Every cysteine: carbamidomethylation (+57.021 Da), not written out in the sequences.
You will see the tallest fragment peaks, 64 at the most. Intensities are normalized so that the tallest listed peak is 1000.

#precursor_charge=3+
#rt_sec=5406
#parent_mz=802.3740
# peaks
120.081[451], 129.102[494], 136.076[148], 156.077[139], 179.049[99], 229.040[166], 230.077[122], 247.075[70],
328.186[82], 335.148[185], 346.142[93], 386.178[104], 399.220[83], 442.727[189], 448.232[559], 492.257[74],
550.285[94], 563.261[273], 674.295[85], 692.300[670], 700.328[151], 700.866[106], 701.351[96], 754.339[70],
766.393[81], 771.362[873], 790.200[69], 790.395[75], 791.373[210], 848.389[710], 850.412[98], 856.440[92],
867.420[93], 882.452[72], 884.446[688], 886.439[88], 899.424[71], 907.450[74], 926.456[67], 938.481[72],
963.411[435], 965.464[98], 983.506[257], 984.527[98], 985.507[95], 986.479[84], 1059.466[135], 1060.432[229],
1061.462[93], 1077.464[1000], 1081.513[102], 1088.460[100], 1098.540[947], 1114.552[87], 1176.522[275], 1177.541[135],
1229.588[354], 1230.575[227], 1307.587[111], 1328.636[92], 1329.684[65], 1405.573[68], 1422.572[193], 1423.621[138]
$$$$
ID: KDQQEAALVDMVNDGVEDLRC
Conf.: secure
Mods: only the fixed ones
Chemical formula: C97H161N29O38S2
Calculated mass: 2404.0999 Da
Mass error: +0.1 ppm
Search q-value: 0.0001
From protein: Glutathione S-transferase P (GSTP1, P09211)
Taxon: Homo sapiens
Precursor neutral mass: 2404.100 Da
Residues whose order the peaks leave open: K1-D2, Q3-A6
Ion assignments:
179.049  y1 +C
335.148  y2 +R
448.232  y3 +L
563.261  y4 +D
692.300  y5 +E
791.373  y6 +V
848.389  y7 +G
963.411  y8 +D
1077.464  y9 +N
1176.522  y10 +V
1307.587  y11 +M
1422.572  y12 +D
1081.513  y19^2
700.328  b6
771.362  b7 +A
386.178  b7^2
884.446  b8 +L
442.727  b8^2
983.506  b9 +V
492.257  b9^2
1098.540  b10 +D
1229.588  b11 +M
1328.636  b12 +V
674.295  y5-H2O
1059.466  y9-H2O
1060.432  y9-NH3
1405.573  y12-NH3
754.339  b7-NH3
867.420  b8-NH3
230.077  internal ND
247.075  internal DM
328.186  internal LVD
346.142  internal VDM
399.220  internal ALVD

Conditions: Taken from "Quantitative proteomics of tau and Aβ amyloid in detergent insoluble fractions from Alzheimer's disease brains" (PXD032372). Organism of origin: Homo sapiens. The proteins underwent Lys-N digestion. Recorded with HCD fragmentation (instrument: Orbitrap Eclipse).